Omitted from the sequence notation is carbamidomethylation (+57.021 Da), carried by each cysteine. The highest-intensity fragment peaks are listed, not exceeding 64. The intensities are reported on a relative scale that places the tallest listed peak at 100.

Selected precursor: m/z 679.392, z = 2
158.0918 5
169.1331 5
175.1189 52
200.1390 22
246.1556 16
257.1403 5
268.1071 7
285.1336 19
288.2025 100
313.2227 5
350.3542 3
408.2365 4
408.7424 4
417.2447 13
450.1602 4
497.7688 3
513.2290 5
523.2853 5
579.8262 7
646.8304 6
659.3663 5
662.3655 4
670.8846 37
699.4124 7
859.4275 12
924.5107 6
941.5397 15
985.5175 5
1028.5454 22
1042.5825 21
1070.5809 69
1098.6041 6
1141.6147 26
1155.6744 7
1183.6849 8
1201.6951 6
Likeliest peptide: AKLTERLEELR, very high
Explained intensity: 73%
Bond coverage: 7 of 10
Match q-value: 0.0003
Peak identities:
288.2025: y2+
1070.5809: b9+
175.1189: y1+
670.8846: precursor-NH3++
1141.6147: y9-NH3+
200.1390: b2+
1042.5825: a9+
941.5397: b8+
417.2447: y3+
699.4124: b6+
579.8262: y9++
924.5107: b8-NH3+
158.0918: y1-NH3+
523.2853: y8++
313.2227: b3+
659.3663: y5+
408.2365: y6++

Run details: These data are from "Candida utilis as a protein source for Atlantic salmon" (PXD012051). This one is from Salmo salar. Recorded for this sample: material: blood plasma. enzyme=trypsin. Mass spectrometer used: Q Exactive.